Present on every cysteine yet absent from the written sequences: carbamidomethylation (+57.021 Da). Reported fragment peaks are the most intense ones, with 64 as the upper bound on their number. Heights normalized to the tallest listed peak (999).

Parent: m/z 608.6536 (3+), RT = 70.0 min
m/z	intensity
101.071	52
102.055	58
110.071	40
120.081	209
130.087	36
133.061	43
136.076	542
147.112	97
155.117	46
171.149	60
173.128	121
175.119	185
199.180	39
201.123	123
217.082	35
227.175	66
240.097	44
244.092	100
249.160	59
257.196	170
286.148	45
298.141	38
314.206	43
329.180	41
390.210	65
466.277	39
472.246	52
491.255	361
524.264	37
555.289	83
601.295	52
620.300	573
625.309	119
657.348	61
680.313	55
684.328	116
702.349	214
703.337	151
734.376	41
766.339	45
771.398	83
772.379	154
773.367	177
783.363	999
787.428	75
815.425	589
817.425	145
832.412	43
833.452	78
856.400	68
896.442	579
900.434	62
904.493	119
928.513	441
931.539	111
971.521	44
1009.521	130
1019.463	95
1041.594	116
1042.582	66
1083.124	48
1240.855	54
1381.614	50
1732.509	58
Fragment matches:
m/z 101.071: imm(Q)
m/z 102.055: imm(E)
m/z 136.076: imm(Y)
m/z 175.119: y1
m/z 199.180: int II-CO
m/z 227.175: int II
m/z 286.148: y2-NH3
m/z 390.210: y3
m/z 472.246: b4
m/z 491.255: y4
m/z 601.295: b5
m/z 620.300: y5
m/z 684.328: b6-H2O
m/z 702.349: b6
m/z 734.376: y12++
m/z 766.339: y6-NH3
m/z 783.363: y6
m/z 787.428: a7
m/z 815.425: b7
m/z 896.442: y7
m/z 928.513: b8
m/z 1009.521: y8
m/z 1041.594: b9
Sequence: SRLDETIILYETSQR [firm, 99%]
PTMs: none; Formula: C78H130N22O28; Explained intensity: 62%; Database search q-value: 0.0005; Organism: Drosophila melanogaster; Precursor neutral mass: 1822.939 Da; Order taken from the database: S1-L3, S13-Q14

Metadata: Sample: Drosophila melanogaster. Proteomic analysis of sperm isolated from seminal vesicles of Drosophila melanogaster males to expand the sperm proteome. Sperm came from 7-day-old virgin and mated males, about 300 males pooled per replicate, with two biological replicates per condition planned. Sample details: strain: w1118; material: sperm from seminal vesicles; time: 7 days old; medium: cornmeal medium. Enzymatic digestion was performed using trypsin. Instrument of acquisition: Q Exactive.